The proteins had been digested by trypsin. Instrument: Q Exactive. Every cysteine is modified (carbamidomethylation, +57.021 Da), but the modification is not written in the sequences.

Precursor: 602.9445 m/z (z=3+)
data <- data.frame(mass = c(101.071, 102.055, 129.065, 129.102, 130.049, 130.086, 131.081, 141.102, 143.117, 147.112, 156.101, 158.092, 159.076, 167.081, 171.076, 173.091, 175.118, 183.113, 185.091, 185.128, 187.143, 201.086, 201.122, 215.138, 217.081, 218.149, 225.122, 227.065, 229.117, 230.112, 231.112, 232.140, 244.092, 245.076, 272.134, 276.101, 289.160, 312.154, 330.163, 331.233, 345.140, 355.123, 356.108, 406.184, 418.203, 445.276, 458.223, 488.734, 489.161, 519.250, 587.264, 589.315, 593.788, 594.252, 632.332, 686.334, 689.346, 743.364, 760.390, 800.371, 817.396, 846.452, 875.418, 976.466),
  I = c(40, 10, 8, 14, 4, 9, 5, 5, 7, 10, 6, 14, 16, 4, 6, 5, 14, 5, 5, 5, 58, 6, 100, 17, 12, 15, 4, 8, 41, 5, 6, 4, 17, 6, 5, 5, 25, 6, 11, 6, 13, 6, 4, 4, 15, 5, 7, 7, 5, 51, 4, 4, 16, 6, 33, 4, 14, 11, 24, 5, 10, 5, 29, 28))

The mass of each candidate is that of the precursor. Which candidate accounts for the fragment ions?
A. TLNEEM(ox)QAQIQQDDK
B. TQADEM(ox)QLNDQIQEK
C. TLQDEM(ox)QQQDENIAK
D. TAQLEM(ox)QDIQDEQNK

TLQDEM(ox)QQQDENIAK, listed as C.

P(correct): 0.98
Explained peaks:
- imm Q, 101.071
- imm E, 102.055
- y1-18, 129.102
- y1-17, 130.086
- y1, 147.112
- a2, 187.143
- y2-17, 201.122
- b2, 215.138
- y2, 218.149
- y3, 331.233
- y4, 445.276
- b4, 458.223
- b5, 587.264
- y6, 689.346
- y7-17, 800.371
- y7, 817.396
Another precursor seems to contribute: DLTDQLTEGGR (2+, m/z 602.79): y1 175.118, b2 229.117, y2 232.140, y3 289.160, b3 330.163, y4 418.203, y5 519.250, y6 632.332, b6 686.334, y7 760.390, y8 875.418, y9 976.466